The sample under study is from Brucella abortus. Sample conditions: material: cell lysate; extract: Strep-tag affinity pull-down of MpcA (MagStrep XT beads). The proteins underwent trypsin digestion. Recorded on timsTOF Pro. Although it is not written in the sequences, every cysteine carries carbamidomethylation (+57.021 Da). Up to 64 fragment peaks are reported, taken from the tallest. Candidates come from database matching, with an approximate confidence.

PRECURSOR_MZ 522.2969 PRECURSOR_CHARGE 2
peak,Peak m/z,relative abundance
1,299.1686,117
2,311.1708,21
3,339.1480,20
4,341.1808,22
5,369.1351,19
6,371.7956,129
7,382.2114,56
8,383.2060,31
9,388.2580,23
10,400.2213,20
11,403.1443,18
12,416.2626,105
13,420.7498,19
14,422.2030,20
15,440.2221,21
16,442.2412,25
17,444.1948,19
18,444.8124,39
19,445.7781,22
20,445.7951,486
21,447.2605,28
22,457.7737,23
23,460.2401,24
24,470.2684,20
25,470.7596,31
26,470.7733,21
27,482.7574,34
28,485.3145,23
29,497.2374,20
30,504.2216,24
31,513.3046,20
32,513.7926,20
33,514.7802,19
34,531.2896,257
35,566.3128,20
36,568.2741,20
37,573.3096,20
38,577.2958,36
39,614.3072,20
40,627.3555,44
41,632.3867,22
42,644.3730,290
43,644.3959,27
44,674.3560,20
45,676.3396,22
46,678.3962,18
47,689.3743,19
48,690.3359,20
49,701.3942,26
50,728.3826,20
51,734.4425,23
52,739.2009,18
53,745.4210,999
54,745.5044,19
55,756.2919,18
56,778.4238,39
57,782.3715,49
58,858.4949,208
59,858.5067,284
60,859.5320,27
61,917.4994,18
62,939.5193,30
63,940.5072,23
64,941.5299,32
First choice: NAITLDQLR
Certainty: 0.99
Mods: none
Bonds covered: 5 of 8
Species: Brucella abortus
Residues whose order the peaks leave open: N1-A2, Q7-R9
Explained peaks:
b3	299.1686
b4-H2O	382.2114
b4	400.2213
y3	416.2626
y7-H2O^2	420.7498
b5	513.3046
y4	531.2896
y5	644.3730
y6	745.4210
y7	858.5067